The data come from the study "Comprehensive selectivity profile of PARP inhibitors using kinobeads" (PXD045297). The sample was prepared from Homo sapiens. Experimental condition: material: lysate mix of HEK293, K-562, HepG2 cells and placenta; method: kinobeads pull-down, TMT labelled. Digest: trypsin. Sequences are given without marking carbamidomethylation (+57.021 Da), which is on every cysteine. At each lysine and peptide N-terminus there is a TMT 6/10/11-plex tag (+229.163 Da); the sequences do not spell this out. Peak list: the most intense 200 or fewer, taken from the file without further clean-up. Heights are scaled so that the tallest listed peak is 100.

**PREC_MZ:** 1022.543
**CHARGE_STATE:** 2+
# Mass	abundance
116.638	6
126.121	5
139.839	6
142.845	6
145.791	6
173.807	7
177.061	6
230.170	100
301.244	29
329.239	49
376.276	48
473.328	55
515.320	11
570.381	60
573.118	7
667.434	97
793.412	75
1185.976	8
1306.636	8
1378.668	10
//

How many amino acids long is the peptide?
Residue count: 14.

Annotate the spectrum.
126.12 → reporter
230.17 → tag ion
301.24 → a1
329.24 → b1
376.28 → y1
473.33 → y2
515.32 → b2
570.38 → y3
667.43 → y4
793.41 → b4
1306.64 → b9

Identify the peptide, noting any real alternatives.
1) VWYDPSEAEAPPPK 0.99